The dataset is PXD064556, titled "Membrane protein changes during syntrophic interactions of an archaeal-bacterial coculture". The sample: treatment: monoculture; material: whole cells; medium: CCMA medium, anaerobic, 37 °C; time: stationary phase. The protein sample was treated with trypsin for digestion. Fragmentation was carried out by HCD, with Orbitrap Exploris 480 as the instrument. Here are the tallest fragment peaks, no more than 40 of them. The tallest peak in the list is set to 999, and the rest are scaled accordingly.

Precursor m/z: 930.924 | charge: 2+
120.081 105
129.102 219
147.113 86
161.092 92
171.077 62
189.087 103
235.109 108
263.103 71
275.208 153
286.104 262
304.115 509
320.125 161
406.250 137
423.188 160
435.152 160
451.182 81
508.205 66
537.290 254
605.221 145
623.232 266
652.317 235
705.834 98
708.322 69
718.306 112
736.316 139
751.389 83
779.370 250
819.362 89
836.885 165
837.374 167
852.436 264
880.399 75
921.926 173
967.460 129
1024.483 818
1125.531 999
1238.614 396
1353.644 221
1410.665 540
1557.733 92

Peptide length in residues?
Number of residues: 17.

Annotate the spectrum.
- 147.113: y(1) +K
- 275.208: y(2) +K
- 406.250: y(3) +M
- 537.290: y(4) +M
- 652.317: y(5) +D
- 751.389: y(6) +V
- 852.436: y(7) +T
- 967.460: y(8) +D
- 1024.483: y(9) +G
- 1125.531: y(10) +T
- 1238.614: y(11) +L
- 1353.644: y(12) +D
- 1410.665: y(13) +G
- 705.834: y(13)++
- 1557.733: y(14) +F
- 779.370: y(14)++
- 836.885: y(15)++ +D
- 880.399: y(16)++ +S
- 189.087: b(2) +TS
- 304.115: b(3) +D
- 451.182: b(4) +F
- 508.205: b(5) +G
- 623.232: b(6) +D
- 736.316: b(7) +L
- 129.102: y(1)-H2O
- 171.077: b(2)-H2O
- 286.104: b(3)-H2O
- 605.221: b(6)-H2O
- 718.306: b(7)-H2O
- 819.362: b(8)-H2O
- 161.092: a(2)
- 423.188: a(4)
- 708.322: a(7)
- 921.926: precursor-H2O++
- 235.109: internal-DF-CO
- 263.103: internal-DF
- 320.125: internal-DFG
- 435.152: internal-DFGD
- 120.081: immonium F

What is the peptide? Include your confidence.
TSDFGDLTGDTVDMMKK
Probability correct: 99%
Alternative assignments: nothing close